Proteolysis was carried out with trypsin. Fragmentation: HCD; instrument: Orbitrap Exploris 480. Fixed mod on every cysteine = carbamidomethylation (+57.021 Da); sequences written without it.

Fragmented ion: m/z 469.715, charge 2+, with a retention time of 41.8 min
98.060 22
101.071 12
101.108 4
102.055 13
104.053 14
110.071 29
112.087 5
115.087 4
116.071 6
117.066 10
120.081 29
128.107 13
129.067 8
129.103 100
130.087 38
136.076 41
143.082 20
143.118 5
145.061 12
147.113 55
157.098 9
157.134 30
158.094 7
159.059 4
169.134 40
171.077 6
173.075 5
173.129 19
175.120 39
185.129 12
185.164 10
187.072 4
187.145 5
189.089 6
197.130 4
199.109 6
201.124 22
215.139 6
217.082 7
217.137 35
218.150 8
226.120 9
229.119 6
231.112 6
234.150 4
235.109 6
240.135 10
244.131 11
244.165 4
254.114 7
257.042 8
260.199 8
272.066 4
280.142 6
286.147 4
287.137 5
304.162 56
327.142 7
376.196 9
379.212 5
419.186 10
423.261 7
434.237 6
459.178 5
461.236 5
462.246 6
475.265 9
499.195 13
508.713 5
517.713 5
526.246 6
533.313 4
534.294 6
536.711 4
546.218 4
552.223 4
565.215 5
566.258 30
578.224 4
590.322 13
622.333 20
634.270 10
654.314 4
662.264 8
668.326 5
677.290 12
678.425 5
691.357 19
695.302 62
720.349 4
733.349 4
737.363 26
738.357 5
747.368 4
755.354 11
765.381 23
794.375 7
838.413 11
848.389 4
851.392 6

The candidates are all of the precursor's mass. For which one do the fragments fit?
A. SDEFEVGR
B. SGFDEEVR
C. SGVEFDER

Option C. Number of matched b and y ions: 3 for A, 4 for B and 9 for C.

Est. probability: 99%
Annotation:
| m/z | ion |
|---|---|
| 102.06 | Imm-E |
| 112.09 | Imm-R-NH3 |
| 117.07 | a2+ |
| 120.08 | Imm-F |
| 145.06 | b2+ |
| 158.09 | y1-NH3+ |
| 175.12 | y1+ |
| 226.12 | b3-H2O+ |
| 244.13 | b3+ |
| 287.14 | y2-NH3+ |
| 304.16 | y2+ |
| 419.19 | y3+ |
| 566.26 | y4+ |
| 677.29 | y5-H2O+ |
| 695.30 | y5+ |
| 794.38 | y6+ |
| 851.39 | y7+ |
Probably mixed in: VTDFVSNR, charge 2, m/z 469.24; its peaks: b2+ 201.12, y3+ 376.20, y4+ 475.27, y5+ 622.33, y6+ 737.36, y7+ 838.41